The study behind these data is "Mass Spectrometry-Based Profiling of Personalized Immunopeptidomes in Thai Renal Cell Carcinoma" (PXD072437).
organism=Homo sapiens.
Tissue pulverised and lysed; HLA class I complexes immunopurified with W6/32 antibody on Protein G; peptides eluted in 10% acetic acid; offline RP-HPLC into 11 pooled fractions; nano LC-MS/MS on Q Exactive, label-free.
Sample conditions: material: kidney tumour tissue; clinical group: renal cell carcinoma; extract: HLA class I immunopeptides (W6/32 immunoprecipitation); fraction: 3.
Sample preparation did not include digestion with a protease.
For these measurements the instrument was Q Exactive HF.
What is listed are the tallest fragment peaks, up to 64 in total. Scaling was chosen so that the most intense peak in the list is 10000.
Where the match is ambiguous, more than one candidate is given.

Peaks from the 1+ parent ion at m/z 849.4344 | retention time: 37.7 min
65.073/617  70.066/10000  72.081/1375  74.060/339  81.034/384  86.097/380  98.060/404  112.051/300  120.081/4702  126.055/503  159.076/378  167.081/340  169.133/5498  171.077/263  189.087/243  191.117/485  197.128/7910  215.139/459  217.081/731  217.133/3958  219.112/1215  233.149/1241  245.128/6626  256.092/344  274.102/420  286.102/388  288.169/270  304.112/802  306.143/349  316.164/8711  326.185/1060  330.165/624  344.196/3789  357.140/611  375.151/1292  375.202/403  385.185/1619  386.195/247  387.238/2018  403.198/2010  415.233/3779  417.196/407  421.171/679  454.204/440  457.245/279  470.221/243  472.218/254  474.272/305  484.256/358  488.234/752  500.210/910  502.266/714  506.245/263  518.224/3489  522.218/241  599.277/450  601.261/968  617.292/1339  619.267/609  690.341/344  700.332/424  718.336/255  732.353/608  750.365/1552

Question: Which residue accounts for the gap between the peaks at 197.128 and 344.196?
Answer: A residue mass of 147.068, that of phenylalanine (F), matches the observed gap of 147.068.

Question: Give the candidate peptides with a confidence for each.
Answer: VPFASDTI (secure, 99%)

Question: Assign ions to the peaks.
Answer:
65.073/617[?]  70.066/10000[imm P]  72.081/1375[imm V]  74.060/339[imm T]  81.034/384[?]  86.097/380[imm L/I]  98.060/404[?]  112.051/300[?]  120.081/4702[imm F]  126.055/503[?]  159.076/378[internal AS]  167.081/340[?]  169.133/5498[a2]  171.077/263[?]  189.087/243[internal DT-CO]  191.117/485[internal FA-CO]  197.128/7910[b2]  215.139/459[y2-H2O]  217.081/731[internal DT]  217.133/3958[internal PF-CO]  219.112/1215[internal FA]  233.149/1241[y2]  245.128/6626[internal PF]  256.092/344[internal ASD-H2O]  274.102/420[internal ASD]  286.102/388[internal SDT-H2O]  288.169/270[?]  304.112/802[internal SDT]  306.143/349[internal FAS]  316.164/8711[internal PFA]  326.185/1060[?]  330.165/624[y3-H2O]  344.196/3789[b3]  357.140/611[?]  375.151/1292[internal ASDT]  375.202/403[?]  385.185/1619[?]  386.195/247[?]  387.238/2018[a4]  403.198/2010[internal PFAS]  415.233/3779[b4]  417.196/407[y4-H2O]  421.171/679[internal FASD]  454.204/440[?]  457.245/279[?]  470.221/243[?]  472.218/254[?]  474.272/305[a5]  484.256/358[b5-H2O]  488.234/752[y5-H2O]  500.210/910[?]  502.266/714[b5]  506.245/263[y5]  518.224/3489[internal PFASD]  522.218/241[?]  599.277/450[b6-H2O]  601.261/968[?]  617.292/1339[b6]  619.267/609[internal PFASDT]  690.341/344[a7]  700.332/424[b7-H2O]  718.336/255[b7]  732.353/608[y7-H2O]  750.365/1552[y7]

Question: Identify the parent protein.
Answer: Protocadherin gamma-B2 (PCDHGB2, Q9Y5G2), residues 798 to 805.

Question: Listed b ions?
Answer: b2, b3, b4, b5, b6 and b7.